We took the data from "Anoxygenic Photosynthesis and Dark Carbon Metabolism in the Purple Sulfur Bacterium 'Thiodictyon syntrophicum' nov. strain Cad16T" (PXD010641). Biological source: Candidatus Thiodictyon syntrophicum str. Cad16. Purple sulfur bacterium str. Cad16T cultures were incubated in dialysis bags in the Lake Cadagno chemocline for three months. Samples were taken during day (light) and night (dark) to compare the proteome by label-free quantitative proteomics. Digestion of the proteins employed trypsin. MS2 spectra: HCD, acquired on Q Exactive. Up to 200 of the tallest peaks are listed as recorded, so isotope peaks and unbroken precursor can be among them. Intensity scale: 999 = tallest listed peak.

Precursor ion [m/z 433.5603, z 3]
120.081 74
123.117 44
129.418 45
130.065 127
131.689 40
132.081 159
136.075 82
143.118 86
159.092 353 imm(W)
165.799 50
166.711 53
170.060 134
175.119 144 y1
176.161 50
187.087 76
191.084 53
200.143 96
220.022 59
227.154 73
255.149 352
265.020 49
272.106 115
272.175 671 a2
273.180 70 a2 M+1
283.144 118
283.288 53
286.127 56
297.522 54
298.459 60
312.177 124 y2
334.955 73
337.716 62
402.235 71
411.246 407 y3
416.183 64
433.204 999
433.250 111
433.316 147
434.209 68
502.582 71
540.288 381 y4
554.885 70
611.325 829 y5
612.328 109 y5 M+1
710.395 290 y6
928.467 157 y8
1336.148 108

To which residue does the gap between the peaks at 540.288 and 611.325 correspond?
A gap of 71.037 fits alanine (A), residue mass 71.037.

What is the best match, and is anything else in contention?
1) WIASMVAEVHR | high, 99%

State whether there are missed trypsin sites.
Missed cleavages: none.